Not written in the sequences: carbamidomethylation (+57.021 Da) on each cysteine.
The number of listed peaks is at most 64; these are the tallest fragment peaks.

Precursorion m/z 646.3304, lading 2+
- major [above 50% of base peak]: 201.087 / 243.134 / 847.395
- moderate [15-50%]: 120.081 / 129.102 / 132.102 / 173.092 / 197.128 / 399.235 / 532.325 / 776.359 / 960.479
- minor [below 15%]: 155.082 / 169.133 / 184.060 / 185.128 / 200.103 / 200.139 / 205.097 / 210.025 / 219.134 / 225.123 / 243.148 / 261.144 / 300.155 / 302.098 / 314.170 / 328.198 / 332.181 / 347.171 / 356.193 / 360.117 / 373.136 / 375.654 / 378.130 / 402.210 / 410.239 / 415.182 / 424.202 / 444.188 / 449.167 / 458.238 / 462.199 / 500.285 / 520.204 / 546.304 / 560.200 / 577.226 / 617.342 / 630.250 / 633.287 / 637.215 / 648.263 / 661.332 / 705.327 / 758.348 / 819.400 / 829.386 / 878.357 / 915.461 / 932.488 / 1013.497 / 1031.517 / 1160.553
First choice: AKQAFDDAIAEL
ID confidence: secure, 99%
Other candidates: none
Modified residues: none
Calculated mass: 1290.6456 Da
Error: +0.5 ppm
Matched intensity: 69%
Bonds covered: 10 of 11
Measured neutral mass: 1290.646 Da
Order not shown by the fragments: A1-K2
Peak identities: 120.081 immonium F, 132.102 y1, 173.092 internal AE-CO, 185.128 internal AI, 200.103 internal QA, 200.139 b2, 201.087 internal AE, 243.134 y2-H2O, 261.144 y2, 300.155 internal DAI, 302.098 internal DDA, 314.170 y3-H2O, 328.198 b3, 332.181 y3, 347.171 internal QAF, 378.130 internal FDD, 399.235 b4, 415.182 internal DDAI, 424.202 b8^2, 449.167 internal AFDD, 462.199 internal QAFD, 546.304 b5, 661.332 b6, 758.348 b7-H2O, 776.359 b7, 819.400 a8, 829.386 b8-H2O, 847.395 b8, 932.488 a9, 960.479 b9, 1013.497 b10-H2O, 1031.517 b10, 1160.553 b11

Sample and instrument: The sample derives from Caenorhabditis elegans. Recorded for this sample: strain: syp-4::ha(ie29); gfp::cosa-1(meIs8); genotype: HA-tagged SYP-4, GFP-tagged COSA-1; material: meiotic nuclei from germline; time: young adult (48 hours after L1); medium: peptone-enriched nematode growth medium with E. coli OP50; treatment: bait: anti-HA antibody (SYP-4::HA); extract: anti-HA immunoprecipitation, in-gel digestion. Digestion: chymotrypsin.